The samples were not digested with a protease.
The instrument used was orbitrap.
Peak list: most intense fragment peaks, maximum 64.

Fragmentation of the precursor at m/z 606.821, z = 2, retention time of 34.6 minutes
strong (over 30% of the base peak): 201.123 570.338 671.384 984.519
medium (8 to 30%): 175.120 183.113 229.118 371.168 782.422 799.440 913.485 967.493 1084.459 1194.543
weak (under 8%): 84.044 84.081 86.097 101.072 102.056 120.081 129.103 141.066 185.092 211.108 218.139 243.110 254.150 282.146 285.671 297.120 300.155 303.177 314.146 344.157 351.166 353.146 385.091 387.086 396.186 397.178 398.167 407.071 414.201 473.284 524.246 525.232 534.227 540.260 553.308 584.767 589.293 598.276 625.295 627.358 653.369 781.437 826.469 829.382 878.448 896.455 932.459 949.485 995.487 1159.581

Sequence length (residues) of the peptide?
Number of residues: 11.

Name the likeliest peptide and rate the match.
EVANQTPGLQR
P(correct): 99%
Could also be: n/a

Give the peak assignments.
570.34 y5
984.52 y9
671.38 y6
201.12 a2
913.49 y8
799.44 y7
229.12 b2
967.49 y9-NH3
782.42 y7-NH3
175.12 y1
781.44 y7-H2O
282.15 b3-H2O
473.28 y4
303.18 y2
211.11 b2-H2O
243.11 internal-NQ
896.46 y8-NH3
553.31 y5-NH3
101.07 imm(Q)
524.25 b5-H2O
314.15 internal-ANQ
525.23 b5-NH3
285.67 y5^2
102.06 a1
86.10 imm(L/I)
396.19 b4-H2O
84.04 imm(E-H2O)
414.20 b4
625.30 b6-H2O
344.16 internal-NQT
300.16 b3
653.37 y6-H2O

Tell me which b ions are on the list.
b2, b3 and b4.

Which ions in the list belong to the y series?
y1, y2, y4, y5, y6, y7, y8 and y9.

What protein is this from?
Chromodomain-helicase-DNA-binding protein 6 (CHD6, Q8TD26), residues 1918 to 1928.